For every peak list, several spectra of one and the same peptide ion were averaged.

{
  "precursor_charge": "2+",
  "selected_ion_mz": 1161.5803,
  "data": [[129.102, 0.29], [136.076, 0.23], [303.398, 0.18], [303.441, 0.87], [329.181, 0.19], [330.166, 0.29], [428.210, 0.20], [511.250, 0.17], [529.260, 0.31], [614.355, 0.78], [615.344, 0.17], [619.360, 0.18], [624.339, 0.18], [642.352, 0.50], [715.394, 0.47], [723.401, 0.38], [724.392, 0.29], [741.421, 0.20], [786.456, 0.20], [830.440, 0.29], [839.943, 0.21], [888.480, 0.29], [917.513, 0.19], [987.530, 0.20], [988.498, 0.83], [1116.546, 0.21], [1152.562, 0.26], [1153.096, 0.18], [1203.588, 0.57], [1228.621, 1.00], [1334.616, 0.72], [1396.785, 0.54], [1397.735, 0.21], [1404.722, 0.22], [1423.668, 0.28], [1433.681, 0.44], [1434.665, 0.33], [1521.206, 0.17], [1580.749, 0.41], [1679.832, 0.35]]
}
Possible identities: {"TLN[+0.9840]AEIVFVMSQGTDTPEQLK": "very high, 99%"}
PTMs: deamidation on N3
Theoretical neutral mass: 2321.1461 Da
Explained intensity: 48%
Bond coverage: 11 of 20
Species: Escherichia coli
What each peak is:
y1-H2O: 129.102
b3: 330.166
y5: 614.355
y6: 715.394
b7-H2O: 724.392
y7: 830.440
b9: 988.498
y10: 1116.546
prec-H2O^2: 1152.562
prec-NH3^2: 1153.096
y11: 1203.588
b12: 1334.616
y13: 1433.681
y13 iso1: 1434.665
y14: 1580.749
y15: 1679.832

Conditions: The sample analysed here came from Escherichia coli. Peptides were fragmented with HCD.